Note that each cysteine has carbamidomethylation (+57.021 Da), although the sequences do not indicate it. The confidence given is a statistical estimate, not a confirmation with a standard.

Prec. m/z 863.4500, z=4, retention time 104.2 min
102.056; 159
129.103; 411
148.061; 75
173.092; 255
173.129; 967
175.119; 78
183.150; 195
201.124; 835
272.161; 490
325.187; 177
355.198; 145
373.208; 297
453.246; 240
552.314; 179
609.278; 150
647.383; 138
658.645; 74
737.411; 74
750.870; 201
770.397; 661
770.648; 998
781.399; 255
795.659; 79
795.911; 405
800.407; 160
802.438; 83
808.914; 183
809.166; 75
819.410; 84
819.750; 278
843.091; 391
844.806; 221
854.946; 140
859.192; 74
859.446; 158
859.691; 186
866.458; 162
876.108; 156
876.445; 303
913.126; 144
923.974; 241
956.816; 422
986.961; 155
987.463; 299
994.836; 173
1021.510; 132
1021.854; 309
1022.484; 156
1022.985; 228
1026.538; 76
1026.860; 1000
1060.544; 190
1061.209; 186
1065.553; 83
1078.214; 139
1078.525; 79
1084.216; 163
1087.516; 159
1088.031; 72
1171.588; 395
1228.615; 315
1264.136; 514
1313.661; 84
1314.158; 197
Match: TVATPLNQVANPN(deam)SAIFGGARPREEVVQKEQE [0.85]
Molecular formula: C148H240N44O51 | Precursor mass error: +4.9 ppm | Share of listed intensity explained: 54% | Backbone bonds with an ion: 11 of 31 | Taxon: Homo sapiens | Neutral mass: 3449.771 Da
Interpreted peaks:
1026.860: y28^3+
173.129: a2
201.124: b2
1264.136: y23^2+
272.161: b3
956.816: y26^3+
1171.588: y21^2+
843.091: y23^3+
1228.615: y22^2+
876.445: y24^3+ isotope
373.208: b4
781.399: y21^3+
173.092: internal-AT
453.246: internal-PLNQ
1314.158: y24^2+ isotope
1060.544: y29^3+
552.314: internal-PLNQV
325.187: internal-PLN
1084.216: y30^3+
102.056: immonium E
859.446: y7
876.108: y24^3+
355.198: b4-H2O
1313.661: y24^2+
819.410: y22^3+
1065.553: y19^2+
795.659: y29^4+
148.061: y1
859.192: precursor-NH3^4+

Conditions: The sample was obtained from Homo sapiens. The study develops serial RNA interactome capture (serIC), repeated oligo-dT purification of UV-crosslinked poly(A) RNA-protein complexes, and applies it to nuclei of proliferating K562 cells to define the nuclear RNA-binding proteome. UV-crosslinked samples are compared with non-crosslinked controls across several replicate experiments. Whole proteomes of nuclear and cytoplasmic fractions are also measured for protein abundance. Sample details: strain: K562; material: cytoplasmic fraction; extract: total protein; method: nanoLC-MS/MS Q Exactive Plus, data-dependent. Frag. method: HCD.